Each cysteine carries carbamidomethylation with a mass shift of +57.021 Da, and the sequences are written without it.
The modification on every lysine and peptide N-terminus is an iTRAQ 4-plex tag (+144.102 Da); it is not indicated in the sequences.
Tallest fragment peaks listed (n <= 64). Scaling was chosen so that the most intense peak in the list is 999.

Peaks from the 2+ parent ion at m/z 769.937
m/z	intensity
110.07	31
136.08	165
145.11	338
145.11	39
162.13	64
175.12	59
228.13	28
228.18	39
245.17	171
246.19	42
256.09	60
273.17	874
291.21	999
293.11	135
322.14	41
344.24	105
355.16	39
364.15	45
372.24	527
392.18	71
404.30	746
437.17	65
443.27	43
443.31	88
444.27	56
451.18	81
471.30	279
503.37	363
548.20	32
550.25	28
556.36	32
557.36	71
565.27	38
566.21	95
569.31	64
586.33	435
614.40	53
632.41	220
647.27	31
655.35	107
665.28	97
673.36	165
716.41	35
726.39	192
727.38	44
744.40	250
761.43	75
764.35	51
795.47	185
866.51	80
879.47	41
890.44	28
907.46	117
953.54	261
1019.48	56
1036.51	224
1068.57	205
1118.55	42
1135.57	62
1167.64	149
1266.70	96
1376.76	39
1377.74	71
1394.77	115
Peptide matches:
* QVVDSAYEVIK | confident, 99%
Formula: C64[13C]6H115N15[15N]2O21; Share of listed intensity explained: 87%; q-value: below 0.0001; Source protein: L-lactate dehydrogenase A chain (Ldha, P06151); Precursor neutral mass: 1537.859 Da
Ion assignments:
110.07	31	?
136.08	165	Imm-Y
145.11	338	intact tag
145.11	39	?
162.13	64	?
175.12	59	?
228.13	28	?
228.18	39	?
245.17	171	a_1
246.19	42	?
256.09	60	?
273.17	874	b_1
291.21	999	y_1
293.11	135	int(YE)
322.14	41	int(SAY)
344.24	105	a_2
355.16	39	?
364.15	45	int(AYE)
372.24	527	b_2
392.18	71	int(YEV)
404.30	746	y_2
437.17	65	int(DSAY)
443.27	43	?
443.31	88	a_3
444.27	56	?
451.18	81	int(SAYE)
471.30	279	b_3
503.37	363	y_3
548.20	32	?
550.25	28	?
556.36	32	?
557.36	71	?
565.27	38	?
566.21	95	?
569.31	64	b_4-NH3
586.33	435	b_4
614.40	53	y_4-H2O
632.41	220	y_4
647.27	31	?
655.35	107	b_5-H2O
665.28	97	?
673.36	165	b_5
716.41	35	a_6
726.39	192	b_6-H2O
727.38	44	?
744.40	250	b_6
761.43	75	p-NH3++
764.35	51	?
795.47	185	y_5
866.51	80	y_6
879.47	41	a_7
890.44	28	b_7-NH3
907.46	117	b_7
953.54	261	y_7
1019.48	56	b_8-NH3
1036.51	224	b_8
1068.57	205	y_8
1118.55	42	b_9-NH3
1135.57	62	b_9
1167.64	149	y_9
1266.70	96	y_10
1376.76	39	?
1377.74	71	?
1394.77	115	?

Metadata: The biological material was derived from Mus musculus. The digestion used trypsin. Acquisition was done on Q Exactive.